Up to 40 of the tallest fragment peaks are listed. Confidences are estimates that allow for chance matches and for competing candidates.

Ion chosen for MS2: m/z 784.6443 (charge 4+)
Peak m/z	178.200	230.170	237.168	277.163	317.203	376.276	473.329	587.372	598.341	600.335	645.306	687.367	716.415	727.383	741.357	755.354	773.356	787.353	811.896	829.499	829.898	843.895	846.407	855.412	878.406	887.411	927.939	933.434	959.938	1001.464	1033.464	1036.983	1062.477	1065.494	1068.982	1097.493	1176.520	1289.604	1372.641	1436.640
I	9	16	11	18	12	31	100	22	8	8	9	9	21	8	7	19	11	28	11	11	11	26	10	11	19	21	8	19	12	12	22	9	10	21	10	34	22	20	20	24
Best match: [+229.1629]-SPWSMDENLM[+15.9949]HISYEAGILENPK[+229.1629]
ID confidence: 99%
Modified residues: a TMT 6/10/11-plex tag on the N-terminus, oxidation on M10 and a TMT 6/10/11-plex tag on K23
Molecular formula: C133[13C]8H217N31[15N]2O43S2
Theoretical neutral mass: 3134.5459 Da
Share of listed intensity explained: 74%
Backbone bonds with an ion: 19 of 22
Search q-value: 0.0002
Organism: Mus musculus
Residues whose order the peaks leave open: P2-W3, M5-D6, Y14-E15
What each peak is: 376.276 y1; 473.329 y2; 237.168 y2^2+; 587.372 y3; 716.415 y4; 829.499 y5; 317.203 b1; 600.335 b3; 687.367 b4; 933.434 b6; 1062.477 b7; 1176.520 b8; 1289.604 b9; 1436.640 b10; 787.353 b11^2+; 843.895 b12^2+; 887.411 b13^2+; 1033.464 b15^2+; 1068.982 b16^2+; 1097.493 b17^2+; 1372.641 b10-CH4SO; 878.406 b13-H2O^2+; 959.938 b14-H2O^2+; 230.170 cleaved tag

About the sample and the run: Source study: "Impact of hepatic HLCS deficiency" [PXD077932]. This sample is of Mus musculus origin. Proteins were cut into peptides with trypsin. Fragmentation by HCD; spectra measured on Orbitrap Fusion Lumos.